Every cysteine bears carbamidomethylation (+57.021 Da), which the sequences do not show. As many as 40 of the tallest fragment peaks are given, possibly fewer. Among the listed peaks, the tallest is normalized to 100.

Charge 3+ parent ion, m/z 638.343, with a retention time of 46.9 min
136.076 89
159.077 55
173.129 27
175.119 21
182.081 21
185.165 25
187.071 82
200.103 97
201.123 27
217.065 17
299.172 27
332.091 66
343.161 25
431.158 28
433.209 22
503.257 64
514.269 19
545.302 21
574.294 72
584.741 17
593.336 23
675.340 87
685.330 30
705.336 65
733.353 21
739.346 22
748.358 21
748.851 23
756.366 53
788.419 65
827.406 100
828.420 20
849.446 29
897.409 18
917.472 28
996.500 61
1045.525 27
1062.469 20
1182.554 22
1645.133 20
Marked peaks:
  200.10 b2
  675.34 y6
  574.29 y5
  788.42 y7
  503.26 y4
  917.47 y8
  1045.53 y9
  299.17 b3
  175.12 y1
Best candidate: AQVVDLLQQELTAAEQR with an M+1 precursor
Match confidence: fairly confident
Modifications: none; Calculated mass: 1911.0062 Da; Bonds covered: 9 of 16; Organism: Homo sapiens; Precursor neutral mass: 1912.007 Da (M+1 peak)

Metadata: The analysed material came from Homo sapiens. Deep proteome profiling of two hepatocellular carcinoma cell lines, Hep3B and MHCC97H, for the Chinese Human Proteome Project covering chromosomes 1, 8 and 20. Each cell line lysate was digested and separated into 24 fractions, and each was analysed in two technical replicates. Cells lysed in 8 M urea, 50 mM NH4HCO3 and 5 mM IAA; sequential Lys-C/trypsin in-solution digestion; C18 Sep-Pak cleanup; 24 fractions; LC-MS/MS on Q Exactive; Mascot search against Swiss-Prot. The sample: run type: fraction series; strain: MHCC97H; material: cells; health: hepatocellular carcinoma; method: Q Exactive, data-dependent LC-MS/MS; fraction: fraction 7. MS2 fragmentation method: HCD.